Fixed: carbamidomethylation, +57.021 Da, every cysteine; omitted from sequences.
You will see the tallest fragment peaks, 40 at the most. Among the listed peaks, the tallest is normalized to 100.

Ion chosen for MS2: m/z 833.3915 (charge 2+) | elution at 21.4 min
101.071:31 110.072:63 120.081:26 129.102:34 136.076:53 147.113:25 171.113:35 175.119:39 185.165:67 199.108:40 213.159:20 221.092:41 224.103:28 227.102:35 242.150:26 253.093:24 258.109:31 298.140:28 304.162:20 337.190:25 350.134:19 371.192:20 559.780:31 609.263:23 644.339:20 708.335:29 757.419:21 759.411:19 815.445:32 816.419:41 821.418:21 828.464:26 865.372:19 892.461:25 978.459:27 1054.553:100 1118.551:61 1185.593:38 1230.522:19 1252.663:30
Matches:
* YGEPTPEALVESAM[+15.9949]R	99%
Modifications: oxidation on M14; Molecular formula: C71H112N18O26S; Calculated monoisotopic mass: 1664.7716 Da; Mass error: -1.9 ppm; Explained intensity: 39%; Bonds covered: 8 of 14; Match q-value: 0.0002; Organism: Vibrio cholerae; Observed mass: 1664.768 Da; Order taken from the database: Y1-G2, P4-T5, P6-E7, E11-M14
What each peak is: 136.076 imm Y; 175.119 y1; 221.092 b2; 298.140 internal PEA; 350.134 b3; 559.780 y10++; 609.263 y5; 644.339 y6-CH4SO; 708.335 y6; 757.419 y7-CH4SO; 821.418 y7; 892.461 y8; 1054.553 y10-CH4SO; 1118.551 y10

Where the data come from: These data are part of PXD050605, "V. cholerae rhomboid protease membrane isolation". Organism of origin: Vibrio cholerae O1 biovar El Tor str. N16961. The sample: strain: N16961; material: membrane fraction; fraction: gel band 10. Enzyme used for proteolysis: trypsin. Measured on Orbitrap Fusion Lumos.